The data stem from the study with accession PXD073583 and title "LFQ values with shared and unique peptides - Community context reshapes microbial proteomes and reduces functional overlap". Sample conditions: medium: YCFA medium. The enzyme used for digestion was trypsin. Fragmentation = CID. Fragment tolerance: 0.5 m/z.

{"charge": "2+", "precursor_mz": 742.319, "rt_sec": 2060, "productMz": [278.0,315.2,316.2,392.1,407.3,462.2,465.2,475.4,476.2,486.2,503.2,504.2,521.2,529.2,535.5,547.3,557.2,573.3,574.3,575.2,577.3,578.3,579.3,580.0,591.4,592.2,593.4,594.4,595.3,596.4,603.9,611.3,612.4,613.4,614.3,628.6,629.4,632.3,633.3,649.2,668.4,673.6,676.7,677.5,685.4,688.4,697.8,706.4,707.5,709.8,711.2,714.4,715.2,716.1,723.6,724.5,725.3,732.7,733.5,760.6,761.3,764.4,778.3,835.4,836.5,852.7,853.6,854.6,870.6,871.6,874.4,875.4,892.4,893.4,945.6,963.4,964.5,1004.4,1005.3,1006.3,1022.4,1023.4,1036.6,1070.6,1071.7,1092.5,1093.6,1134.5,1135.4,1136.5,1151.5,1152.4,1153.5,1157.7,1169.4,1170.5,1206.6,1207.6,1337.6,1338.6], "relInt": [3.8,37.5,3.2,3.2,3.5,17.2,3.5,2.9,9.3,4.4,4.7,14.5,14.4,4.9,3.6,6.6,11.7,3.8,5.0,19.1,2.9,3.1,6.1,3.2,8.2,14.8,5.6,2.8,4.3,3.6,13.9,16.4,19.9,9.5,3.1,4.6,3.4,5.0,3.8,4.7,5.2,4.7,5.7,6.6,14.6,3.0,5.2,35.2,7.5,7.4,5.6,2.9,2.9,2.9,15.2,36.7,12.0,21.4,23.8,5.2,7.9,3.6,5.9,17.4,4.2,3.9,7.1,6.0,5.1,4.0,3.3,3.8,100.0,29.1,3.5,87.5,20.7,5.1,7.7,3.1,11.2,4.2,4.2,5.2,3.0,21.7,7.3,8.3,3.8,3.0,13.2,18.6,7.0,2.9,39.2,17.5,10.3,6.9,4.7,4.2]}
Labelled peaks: 315.2 is y3; 392.1 is b4; 462.2 is y4; 503.2 is b5-H2O; 504.2 is b5-NH3; 521.2 is b5; 573.3 is y5-H2O; 575.2 is b6-NH3; 591.4 is y5; 592.2 is b6; 593.4 is b6 isotope; 603.9 is y11 2+; 632.3 is b7-NH3; 649.2 is b7; 685.4 is y12 2+; 688.4 is y6-H2O; 706.4 is y6; 707.5 is y6 isotope; 733.5 is precursor-H2O 2+; 761.3 is b8-NH3; 778.3 is b8; 835.4 is y7; 836.5 is y7 isotope; 874.4 is y8-H2O; 892.4 is y8; 963.4 is y9; 964.5 is y9 isotope; 1004.4 is b10-H2O; 1005.3 is b10-NH3; 1006.3 is b10-NH3 isotope; 1022.4 is b10; 1023.4 is b10 isotope; 1092.5 is y10; 1093.6 is y10 isotope; 1151.5 is b11-H2O; 1152.4 is b11-NH3; 1153.5 is b11-NH3 isotope; 1169.4 is b11; 1170.5 is b11 isotope; 1206.6 is y11; 1207.6 is y11 isotope; 1337.6 is b13; 1338.6 is b13 isotope
Best match: GGYNEAGEDEFPAK
Confidence: very high
Modifications: none; Chemical formula: C64H90N16O25; Theoretical neutral mass: 1482.6263 Da; Explained intensity: 64%; Backbone bonds with an ion: 11 of 13; Protein: ABC-type glycerol-3-phosphate transport system, substrate-binding protein (SAMN02745229_03482, A0A1M6DAI9); Observed mass: 1482.623 Da; Order taken from the database: P12-A13